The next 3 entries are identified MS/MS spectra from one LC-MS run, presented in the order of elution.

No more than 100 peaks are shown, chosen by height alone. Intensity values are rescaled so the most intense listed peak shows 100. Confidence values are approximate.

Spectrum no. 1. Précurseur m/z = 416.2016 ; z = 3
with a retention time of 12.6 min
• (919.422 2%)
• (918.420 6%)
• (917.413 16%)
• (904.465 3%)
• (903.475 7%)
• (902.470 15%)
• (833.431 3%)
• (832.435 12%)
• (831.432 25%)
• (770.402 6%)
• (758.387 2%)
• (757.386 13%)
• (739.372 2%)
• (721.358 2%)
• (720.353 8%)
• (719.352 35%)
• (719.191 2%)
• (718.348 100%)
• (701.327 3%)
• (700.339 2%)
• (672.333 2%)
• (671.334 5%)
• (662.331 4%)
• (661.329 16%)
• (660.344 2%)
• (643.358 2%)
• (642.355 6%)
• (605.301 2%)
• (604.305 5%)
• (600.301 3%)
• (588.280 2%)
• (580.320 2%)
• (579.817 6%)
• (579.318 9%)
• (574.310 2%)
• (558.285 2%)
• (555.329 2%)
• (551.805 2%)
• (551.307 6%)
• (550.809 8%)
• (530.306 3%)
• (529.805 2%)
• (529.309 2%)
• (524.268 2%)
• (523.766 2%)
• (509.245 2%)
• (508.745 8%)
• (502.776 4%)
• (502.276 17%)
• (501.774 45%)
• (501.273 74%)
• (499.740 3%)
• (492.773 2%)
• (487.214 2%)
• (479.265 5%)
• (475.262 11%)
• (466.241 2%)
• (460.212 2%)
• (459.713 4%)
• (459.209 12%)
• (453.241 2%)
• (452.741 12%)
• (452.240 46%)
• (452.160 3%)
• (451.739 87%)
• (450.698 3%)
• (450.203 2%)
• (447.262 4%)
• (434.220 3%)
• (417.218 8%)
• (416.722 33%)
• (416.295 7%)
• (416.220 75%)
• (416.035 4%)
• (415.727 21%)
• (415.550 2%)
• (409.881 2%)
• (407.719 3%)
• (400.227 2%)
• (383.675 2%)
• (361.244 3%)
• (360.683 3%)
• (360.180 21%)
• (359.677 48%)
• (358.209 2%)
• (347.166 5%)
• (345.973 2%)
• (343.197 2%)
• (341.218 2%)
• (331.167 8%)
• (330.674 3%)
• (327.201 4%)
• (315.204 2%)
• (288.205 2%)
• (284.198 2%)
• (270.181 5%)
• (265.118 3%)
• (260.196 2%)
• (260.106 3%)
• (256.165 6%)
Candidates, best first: {"MVVC[+57.0215]DSGHTLK": "90%"}
Monoisotopic mass: 1245.5846 Da
Residues whose order the peaks leave open: G7-H8, L10-K11
Explained peaks: 260.196 y2; 361.244 y3; 555.329 y5; 642.355 y6; 757.386 y7; 917.413 y8; 459.209 y8++; 508.745 y9++; 558.285 y10++; 739.372 y7-H2O; 450.203 y8-H2O++; 450.698 y8-NH3++; 499.740 y9-H2O++; 459.713 y8++ iso1; 460.212 y8++ iso2; 509.245 y9++ iso1; 643.358 y6 iso1; 758.387 y7 iso1; 918.420 y8 iso1; 919.422 y8 iso2
Likely also present: SGVVAIGGEKDGR (3+), giving 343.197 b4; 347.166 y3; 475.262 y4; 604.305 y5; 661.329 y6; 718.348 y7; 770.402 b9; 831.432 y8; 902.470 y9

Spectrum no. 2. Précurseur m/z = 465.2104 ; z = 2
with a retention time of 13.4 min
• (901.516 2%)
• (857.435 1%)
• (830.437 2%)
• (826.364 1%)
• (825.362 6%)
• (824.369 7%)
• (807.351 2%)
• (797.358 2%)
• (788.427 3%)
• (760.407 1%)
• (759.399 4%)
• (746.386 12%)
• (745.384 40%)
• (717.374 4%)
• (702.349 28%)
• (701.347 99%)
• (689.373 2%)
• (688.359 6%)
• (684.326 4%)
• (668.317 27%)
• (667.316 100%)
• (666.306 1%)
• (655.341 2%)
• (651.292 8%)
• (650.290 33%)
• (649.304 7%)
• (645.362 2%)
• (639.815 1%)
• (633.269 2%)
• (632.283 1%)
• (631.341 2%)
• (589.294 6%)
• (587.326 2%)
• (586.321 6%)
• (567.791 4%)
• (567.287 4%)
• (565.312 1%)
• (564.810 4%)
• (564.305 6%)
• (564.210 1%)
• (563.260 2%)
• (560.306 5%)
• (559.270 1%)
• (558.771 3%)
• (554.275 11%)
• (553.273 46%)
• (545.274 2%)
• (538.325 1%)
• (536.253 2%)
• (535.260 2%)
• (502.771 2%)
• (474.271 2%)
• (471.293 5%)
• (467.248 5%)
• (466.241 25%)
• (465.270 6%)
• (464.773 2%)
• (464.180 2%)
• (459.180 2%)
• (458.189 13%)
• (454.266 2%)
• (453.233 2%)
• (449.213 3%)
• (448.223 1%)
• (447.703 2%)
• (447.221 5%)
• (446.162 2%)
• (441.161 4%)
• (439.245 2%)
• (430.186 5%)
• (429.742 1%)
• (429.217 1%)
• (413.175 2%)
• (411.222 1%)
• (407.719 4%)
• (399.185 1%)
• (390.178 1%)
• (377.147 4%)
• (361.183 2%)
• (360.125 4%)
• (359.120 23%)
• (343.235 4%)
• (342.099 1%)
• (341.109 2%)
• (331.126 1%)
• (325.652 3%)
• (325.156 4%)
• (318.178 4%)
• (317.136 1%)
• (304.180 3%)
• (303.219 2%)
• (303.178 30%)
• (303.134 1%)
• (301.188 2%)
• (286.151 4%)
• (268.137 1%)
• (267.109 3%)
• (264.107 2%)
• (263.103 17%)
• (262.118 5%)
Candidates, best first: {"DFNSYGAR": "90%"}
Monoisotopic mass: 928.4039 Da
Residues whose order the peaks leave open: D1-F2, S4-Y5, G6-R8
Explained peaks: 303.178 y3; 553.273 y5; 667.316 y6; 263.103 b2; 377.147 b3; 286.151 y3-NH3; 449.213 y4-NH3; 535.260 y5-H2O; 268.137 y5-H2O++; 649.304 y6-H2O; 650.290 y6-NH3; 325.156 y6-H2O++; 325.652 y6-NH3++; 797.358 y7-NH3; 399.185 y7-NH3++; 262.118 internal-FN; 264.107 b2 iso1; 304.180 y3 iso1; 554.275 y5 iso1; 651.292 y6-NH3 iso1; 668.317 y6 iso1
Likely also present: EHPEIAKDIEGR (3+), giving 267.109 b2; 361.183 y3; 474.271 y4; 589.294 y5; 788.427 y7; 901.516 y8

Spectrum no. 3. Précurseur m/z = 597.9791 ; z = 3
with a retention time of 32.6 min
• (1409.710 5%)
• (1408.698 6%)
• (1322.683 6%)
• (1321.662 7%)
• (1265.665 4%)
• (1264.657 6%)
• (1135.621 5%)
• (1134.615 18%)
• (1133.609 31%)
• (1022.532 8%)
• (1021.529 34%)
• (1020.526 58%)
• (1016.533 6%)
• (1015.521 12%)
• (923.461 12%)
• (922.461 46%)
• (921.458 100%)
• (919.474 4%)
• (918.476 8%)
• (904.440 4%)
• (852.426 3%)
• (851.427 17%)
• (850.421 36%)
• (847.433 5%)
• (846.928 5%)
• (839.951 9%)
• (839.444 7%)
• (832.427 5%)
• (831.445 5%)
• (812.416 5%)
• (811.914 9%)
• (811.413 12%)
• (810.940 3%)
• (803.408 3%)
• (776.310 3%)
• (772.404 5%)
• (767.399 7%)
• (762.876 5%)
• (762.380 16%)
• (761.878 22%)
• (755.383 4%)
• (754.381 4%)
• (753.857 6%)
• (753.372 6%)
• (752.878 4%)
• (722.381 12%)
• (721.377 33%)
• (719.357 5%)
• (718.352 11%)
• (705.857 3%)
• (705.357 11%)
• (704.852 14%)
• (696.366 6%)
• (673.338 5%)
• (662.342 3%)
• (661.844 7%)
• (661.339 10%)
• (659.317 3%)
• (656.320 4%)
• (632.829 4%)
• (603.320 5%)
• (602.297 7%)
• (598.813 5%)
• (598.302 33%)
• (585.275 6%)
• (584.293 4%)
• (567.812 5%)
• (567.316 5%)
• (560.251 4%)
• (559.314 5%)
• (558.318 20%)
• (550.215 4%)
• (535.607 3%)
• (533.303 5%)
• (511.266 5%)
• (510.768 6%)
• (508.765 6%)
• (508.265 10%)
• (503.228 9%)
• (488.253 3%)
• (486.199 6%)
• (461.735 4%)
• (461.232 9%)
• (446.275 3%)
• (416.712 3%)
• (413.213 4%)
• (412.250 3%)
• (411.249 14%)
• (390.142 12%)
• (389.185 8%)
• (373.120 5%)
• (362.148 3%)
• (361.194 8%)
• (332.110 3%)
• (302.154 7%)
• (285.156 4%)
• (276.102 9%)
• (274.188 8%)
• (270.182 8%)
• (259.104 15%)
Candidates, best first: {"VAVNSGMLVAEYFHVR": "99%"}
Monoisotopic mass: 1790.9138 Da
Residues whose order the peaks leave open: V15-R16
Explained peaks: 274.188 y2; 411.249 y3; 558.318 y4; 721.377 y5; 361.194 y5++; 850.421 y6; 921.458 y7; 461.232 y7++; 1020.526 y8; 510.768 y8++; 1133.609 y9; 567.316 y9++; 1264.657 y10; 632.829 y10++; 1321.662 y11; 661.339 y11++; 1408.698 y12; 704.852 y12++; 761.878 y13++; 811.413 y14++; 846.928 y15++; 270.182 b3; 659.317 b7; 772.404 b8; 416.712 y6-H2O++; 904.440 y7-NH3; 752.878 y13-H2O++; 753.372 y13-NH3++; 755.383 b8-NH3; 259.104 internal-NSG; 276.102 internal-SGM; 285.156 internal-AVN; 302.154 internal-GML; 389.185 internal-SGML; 390.142 internal-NSGM; 412.250 y3 iso1; 461.735 y7++ iso1; 511.266 y8++ iso1; 661.844 y11++ iso1; 662.342 y11++ iso2; 705.357 y12++ iso1; 705.857 y12++ iso2; 722.381 y5 iso1; 762.380 y13++ iso1; 762.876 y13++ iso2; 811.914 y14++ iso1; 812.416 y14++ iso2; 847.433 y15++ iso1; 851.427 y6 iso1; 852.426 y6 iso2; 922.461 y7 iso1; 923.461 y7 iso2; 1021.529 y8 iso1; 1022.532 y8 iso2; 1134.615 y9 iso1; 1135.621 y9 iso2; 1265.665 y10 iso1; 1409.710 y12 iso1
Likely also present: FADESPEPSLDELWR (3+), giving 550.215 b5; 718.352 y5; 776.310 b7; 1015.521 y8

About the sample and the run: The sample material stems from Myxococcus xanthus DK 1622. The sample: strain: DK1622 background; material: cells. The protease used was trypsin. The mass spectrometer used was Orbitrap Exploris 480, with HCD as the fragmentation method.